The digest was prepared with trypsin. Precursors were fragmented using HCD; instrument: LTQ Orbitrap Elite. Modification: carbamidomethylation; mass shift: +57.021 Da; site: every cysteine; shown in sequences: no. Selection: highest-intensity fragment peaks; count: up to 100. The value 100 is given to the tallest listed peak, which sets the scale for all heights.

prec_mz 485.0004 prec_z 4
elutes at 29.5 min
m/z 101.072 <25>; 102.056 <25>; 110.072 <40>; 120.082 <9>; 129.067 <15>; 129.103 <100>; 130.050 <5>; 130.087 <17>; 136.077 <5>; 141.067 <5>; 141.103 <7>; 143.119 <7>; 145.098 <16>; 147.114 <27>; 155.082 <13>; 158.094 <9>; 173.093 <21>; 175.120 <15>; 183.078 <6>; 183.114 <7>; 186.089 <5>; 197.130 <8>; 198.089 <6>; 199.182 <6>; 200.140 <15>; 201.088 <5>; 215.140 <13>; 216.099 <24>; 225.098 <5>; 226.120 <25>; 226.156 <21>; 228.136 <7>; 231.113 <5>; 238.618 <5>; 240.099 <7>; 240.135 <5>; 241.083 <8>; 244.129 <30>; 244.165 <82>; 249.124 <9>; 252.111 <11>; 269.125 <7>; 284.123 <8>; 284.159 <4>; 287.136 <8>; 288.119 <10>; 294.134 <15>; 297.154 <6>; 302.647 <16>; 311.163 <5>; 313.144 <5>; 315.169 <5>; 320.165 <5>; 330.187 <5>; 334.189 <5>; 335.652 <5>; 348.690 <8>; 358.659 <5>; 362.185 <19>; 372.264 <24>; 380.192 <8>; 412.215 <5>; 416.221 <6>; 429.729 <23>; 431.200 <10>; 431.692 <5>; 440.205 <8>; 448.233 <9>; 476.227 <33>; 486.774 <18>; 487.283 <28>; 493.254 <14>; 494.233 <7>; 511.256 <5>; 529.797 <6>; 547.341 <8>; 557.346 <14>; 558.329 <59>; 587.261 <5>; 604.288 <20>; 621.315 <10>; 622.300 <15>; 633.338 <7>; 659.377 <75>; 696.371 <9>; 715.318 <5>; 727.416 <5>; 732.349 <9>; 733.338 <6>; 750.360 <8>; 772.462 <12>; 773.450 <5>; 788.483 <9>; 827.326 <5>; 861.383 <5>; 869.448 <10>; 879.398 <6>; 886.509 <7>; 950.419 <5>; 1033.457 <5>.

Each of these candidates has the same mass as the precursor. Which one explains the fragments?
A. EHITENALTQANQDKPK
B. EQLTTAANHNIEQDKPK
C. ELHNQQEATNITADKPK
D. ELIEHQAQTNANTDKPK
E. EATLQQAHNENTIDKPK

It is C, ELHNQQEATNITADKPK. The b and y ion matches total 5 for A, 4 for B, 17 for C, 4 for D and 5 for E.

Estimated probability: 99%
What each peak is:
101.07 Q immonium
102.06 a1
110.07 H immonium
129.10 y1-H2O
130.09 y1-NH3
145.10 int. AT-CO
147.11 y1
155.08 int. AT-H2O
173.09 int. AT
183.08 int. EA-H2O
198.09 int. TN-H2O
200.14 int. NI-CO
201.09 int. EA
215.14 a2
216.10 int. TN
226.16 y2-H2O
228.14 int. NI
238.62 b4-H2O 2+
244.13 int. DK
244.17 y2
252.11 int. HN
269.13 int. ATN-H2O
287.14 int. ATN
288.12 int. TAD
302.65 b5-H2O 2+
315.17 int. ADK
330.19 y6 2+
362.19 b3-H2O
372.26 y3
380.19 b3
431.20 b7-H2O 2+
431.69 b7-NH3 2+
440.21 b7 2+
476.23 b4-H2O
487.28 y4
493.25 int. LHNQ
494.23 b4
529.80 y10 2+
558.33 y5
604.29 b5-H2O
622.30 b5
659.38 y6
732.35 b6-H2O
733.34 b6-NH3
750.36 b6
772.46 y7
861.38 b7-H2O
879.40 b7
886.51 y8
950.42 b8
1033.46 b9-H2O